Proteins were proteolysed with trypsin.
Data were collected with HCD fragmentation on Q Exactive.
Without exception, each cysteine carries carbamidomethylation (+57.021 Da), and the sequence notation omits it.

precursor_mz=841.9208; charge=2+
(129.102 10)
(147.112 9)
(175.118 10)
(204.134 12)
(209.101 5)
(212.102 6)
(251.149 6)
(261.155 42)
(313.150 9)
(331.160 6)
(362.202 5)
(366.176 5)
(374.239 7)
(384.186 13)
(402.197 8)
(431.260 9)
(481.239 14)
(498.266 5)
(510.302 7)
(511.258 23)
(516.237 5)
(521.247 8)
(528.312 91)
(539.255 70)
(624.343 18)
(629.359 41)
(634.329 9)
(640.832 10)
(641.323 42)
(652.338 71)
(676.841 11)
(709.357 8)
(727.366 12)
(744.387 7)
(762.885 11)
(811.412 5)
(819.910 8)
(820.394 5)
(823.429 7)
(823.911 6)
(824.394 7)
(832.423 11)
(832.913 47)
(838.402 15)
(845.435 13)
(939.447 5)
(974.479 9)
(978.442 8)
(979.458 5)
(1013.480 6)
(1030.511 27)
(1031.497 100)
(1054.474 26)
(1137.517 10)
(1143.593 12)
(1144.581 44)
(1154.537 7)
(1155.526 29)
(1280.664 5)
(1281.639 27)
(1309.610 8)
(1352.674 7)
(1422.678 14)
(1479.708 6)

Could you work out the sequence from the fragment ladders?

A neutral mass of 1681.827 Da follows from the precursor at m/z 841.9208 with charge 2+.

The y ladder begins at 19.018 (water plus a proton) and is read from the C-terminus:
y1 147.112: +128.094 = K
y2 204.134: +57.022 = G
y3 261.155: +57.021 = G
y4 374.239: +113.084 = L/I
y5 431.260: +57.021 = G
y6 528.312: +97.052 = P
y7 629.359: +101.047 = T
y8 744.387: +115.028 = a mass that would fit D
y9 845.435: +101.048 = T
y10 974.479: +129.044 = E
y11 1031.497: +57.018 = G
y12 1144.581: +113.084 = L/I
y13 1281.639: +137.058 = H
y14 1352.674: +71.035 = A
Final y -> MH+: 330.16 = a gap (residues unknown)

b ladder (N-terminus first), start = proton (1.007):
b ion 331.160: +330.153 = a gap (residues unknown)
b ion 402.197: +71.037 = A
b ion 539.255: +137.058 = H
b ion 652.338: +113.083 = L/I
b ion 709.357: +57.019 = G
b ion 838.402: +129.045 = E
b ion 939.447: +101.045 = T
b ion 1054.474: +115.027 = a mass that would fit D
b ion 1155.526: +101.052 = T
b ion 1422.678: +267.152 = a gap (residues unknown)
b ion 1479.708: +57.030 = G
Remainder from the last b ion to MH+ minus water: 185.12 = a gap, perhaps G + K

Result: [330.153]AHLGET[115.027]TPGLGGK, incomplete where a mass is shown. Each L may be isoleucine.

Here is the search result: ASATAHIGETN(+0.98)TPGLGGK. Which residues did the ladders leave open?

- ASAT: calculated 330.154, observed 330.153
- N(+0.98): calculated 115.027, observed 115.027
The whole peptide comes to 1681.827 Da, against 1681.827 measured.

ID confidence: almost certain
Fragment ions:
- 147.112: y1
- 204.134: y2
- 261.155: y3
- 374.239: y4
- 431.260: y5
- 528.312: y6
- 629.359: y7
- 744.387: y8
- 845.435: y9
- 974.479: y10
- 1031.497: y11
- 1144.581: y12
- 1281.639: y13
- 641.323: y13 2+
- 1352.674: y14
- 676.841: y14 2+
- 727.366: y15 2+
- 762.885: y16 2+
- 331.160: b4
- 402.197: b5
- 539.255: b6
- 652.338: b7
- 709.357: b8
- 838.402: b9
- 939.447: b10
- 1054.474: b11
- 1155.526: b12
- 1422.678: b15
- 1479.708: b16
- 129.102: y1-H2O
- 1013.480: y11-H2O
- 212.102: b3-H2O
- 313.150: b4-H2O
- 384.186: b5-H2O
- 521.247: b6-H2O
- 634.329: b7-H2O
- 820.394: b9-H2O
- 1137.517: b12-H2O
- 511.258: a6
- 624.343: a7
- 832.913: prec-H2O 2+
- 209.101: AH internal
- 251.149: HI internal